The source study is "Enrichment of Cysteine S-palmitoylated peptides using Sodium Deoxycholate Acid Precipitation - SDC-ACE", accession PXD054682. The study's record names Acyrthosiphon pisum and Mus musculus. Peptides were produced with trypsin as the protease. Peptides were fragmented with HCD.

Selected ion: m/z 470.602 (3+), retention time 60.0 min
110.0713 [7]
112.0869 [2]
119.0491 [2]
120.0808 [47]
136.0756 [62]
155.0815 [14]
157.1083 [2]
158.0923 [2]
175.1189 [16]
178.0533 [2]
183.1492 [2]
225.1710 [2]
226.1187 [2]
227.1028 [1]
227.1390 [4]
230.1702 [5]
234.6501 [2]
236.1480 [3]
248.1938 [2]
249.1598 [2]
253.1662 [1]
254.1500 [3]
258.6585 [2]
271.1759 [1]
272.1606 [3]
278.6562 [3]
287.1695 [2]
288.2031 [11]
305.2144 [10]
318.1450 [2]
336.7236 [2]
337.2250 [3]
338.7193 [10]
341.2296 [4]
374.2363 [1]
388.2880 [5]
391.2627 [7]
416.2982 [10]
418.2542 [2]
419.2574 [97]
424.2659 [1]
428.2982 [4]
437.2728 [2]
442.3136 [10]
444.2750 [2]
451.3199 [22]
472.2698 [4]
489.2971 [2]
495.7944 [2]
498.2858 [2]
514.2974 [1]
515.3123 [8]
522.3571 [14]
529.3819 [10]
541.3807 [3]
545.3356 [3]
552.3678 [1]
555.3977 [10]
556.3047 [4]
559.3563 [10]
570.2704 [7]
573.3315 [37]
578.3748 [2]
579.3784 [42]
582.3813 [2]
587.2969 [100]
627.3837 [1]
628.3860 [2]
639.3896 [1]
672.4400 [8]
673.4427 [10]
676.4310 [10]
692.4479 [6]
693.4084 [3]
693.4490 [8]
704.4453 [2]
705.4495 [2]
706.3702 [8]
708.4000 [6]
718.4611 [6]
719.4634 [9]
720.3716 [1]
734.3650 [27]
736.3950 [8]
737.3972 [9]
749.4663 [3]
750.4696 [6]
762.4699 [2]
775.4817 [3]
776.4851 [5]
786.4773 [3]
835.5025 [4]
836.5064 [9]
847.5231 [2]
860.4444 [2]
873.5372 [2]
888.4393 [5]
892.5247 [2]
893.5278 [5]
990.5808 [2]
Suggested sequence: RIAMDFPGAK[+304.2071]
Match confidence: very strong
Competing matches: none
Modifications: a TMTpro tag on K10
Protein match: Aminomethyltransferase, mitochondrial (Amt, Q8CFA2)
Observed mass: 1408.784 Da
Peak identities:
- 451.3199: y(1)+
- 522.3571: y(2)+
- 579.3784: y(3)+
- 676.4310: y(4)+
- 338.7193: y(4)++
- 341.2296: b(3)+
- 472.2698: b(4)+
- 587.2969: b(5)+
- 734.3650: b(6)+
- 888.4393: b(8)+
- 253.1662: b(2)-NH3+
- 570.2704: b(5)-NH3+
- 444.2750: a(4)+
- 706.3702: a(6)+
- 860.4444: a(8)+
- 226.1187: int. PGA
- 112.0869: imm(R-NH3)
- 120.0808: imm(F)
- 305.2144: intact tag